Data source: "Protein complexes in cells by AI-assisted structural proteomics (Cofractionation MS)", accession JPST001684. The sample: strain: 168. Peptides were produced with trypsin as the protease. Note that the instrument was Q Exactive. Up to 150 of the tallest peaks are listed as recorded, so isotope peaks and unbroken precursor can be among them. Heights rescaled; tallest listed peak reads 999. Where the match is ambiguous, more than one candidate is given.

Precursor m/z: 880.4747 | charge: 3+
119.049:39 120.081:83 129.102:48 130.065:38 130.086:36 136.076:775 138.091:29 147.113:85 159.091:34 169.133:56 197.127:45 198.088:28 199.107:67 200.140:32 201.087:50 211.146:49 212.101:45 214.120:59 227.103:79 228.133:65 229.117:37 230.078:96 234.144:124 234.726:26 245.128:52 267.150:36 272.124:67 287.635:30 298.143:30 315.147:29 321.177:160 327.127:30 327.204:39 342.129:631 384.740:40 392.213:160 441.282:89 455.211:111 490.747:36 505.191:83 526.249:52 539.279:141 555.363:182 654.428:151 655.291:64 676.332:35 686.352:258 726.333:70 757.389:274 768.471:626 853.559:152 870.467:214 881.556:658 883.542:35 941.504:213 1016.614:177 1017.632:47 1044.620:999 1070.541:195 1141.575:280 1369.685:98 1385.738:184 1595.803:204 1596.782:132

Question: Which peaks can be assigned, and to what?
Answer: b9 = 1044.620, immonium Y = 136.076, internal PED = 342.129, b7 = 768.471, y11 = 1141.575, y7 = 757.389, y6 = 686.352, y8 = 870.467, y9 = 941.504, y15 = 1595.803, y10 = 1070.541, b12 = 1385.738, b5 = 555.363, y3 = 321.177, y4 = 392.213, b6 = 654.428, y5 = 539.279, y2 = 234.144, internal PEDI = 455.211, y13 = 1369.685, b8^2+ = 441.282, y1 = 147.113, immonium F = 120.081, internal YPED = 505.191, internal PE = 227.103, internal AEA = 272.124, internal PE-CO = 199.107, internal NI = 228.133, internal PEDIAE = 655.291, internal VN = 214.120, internal PEDIA = 526.249, internal AE = 201.087, y1-H2O = 129.102, b7^2+ = 384.740, internal LVN = 327.204, internal DI = 229.117, y1-NH3 = 130.086, internal NI-CO = 200.140

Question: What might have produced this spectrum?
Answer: RTALLVNIYPEDIAEAIAFFASSK (secure)

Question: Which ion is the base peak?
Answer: It is b9 at m/z 1044.620: the first 9 residues (RTALLVNIY), charge 1+.

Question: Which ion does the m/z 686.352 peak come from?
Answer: The peak at m/z 686.352 is the ion y6, which here means the last 6 residues (FFASSK), charge 1+.

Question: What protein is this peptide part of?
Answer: Uncharacterized oxidoreductase YuxG (yuxG, P40747), residues 645 to 668.

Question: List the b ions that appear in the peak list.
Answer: b5, b6, b7, b8, b9 and b12.